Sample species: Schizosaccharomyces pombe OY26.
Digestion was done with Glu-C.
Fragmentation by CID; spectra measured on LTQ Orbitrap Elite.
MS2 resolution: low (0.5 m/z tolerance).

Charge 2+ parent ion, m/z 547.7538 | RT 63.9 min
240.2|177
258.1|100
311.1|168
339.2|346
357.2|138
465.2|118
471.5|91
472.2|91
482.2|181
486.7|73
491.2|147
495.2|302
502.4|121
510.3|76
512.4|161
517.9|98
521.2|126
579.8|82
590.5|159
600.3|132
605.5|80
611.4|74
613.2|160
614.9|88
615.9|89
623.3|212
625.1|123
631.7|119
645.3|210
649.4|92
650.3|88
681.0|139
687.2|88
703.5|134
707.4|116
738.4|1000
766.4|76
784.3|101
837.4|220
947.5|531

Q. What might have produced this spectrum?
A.
#1 (ac)-AGSVDKPSYE (confidence 0.99)

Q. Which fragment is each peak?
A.
- y6, 738.4
- b9, 947.5
- b4-H2O, 339.2
- y4, 495.2
- y7, 837.4
- y5, 623.3
- b3-H2O, 240.2
- y2, 311.1
- y9^2, 491.2
- b4, 357.2
- b6, 600.3
- b8, 784.3
- b3, 258.1
- b5, 472.2
- b8-H2O, 766.4

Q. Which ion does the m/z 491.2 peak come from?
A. That peak, m/z 491.2, is y9^2: the last 9 residues (GSVDKPSYE), charge 2+.

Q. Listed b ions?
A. b3, b4, b5, b6, b8 and b9.

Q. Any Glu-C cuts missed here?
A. It has none.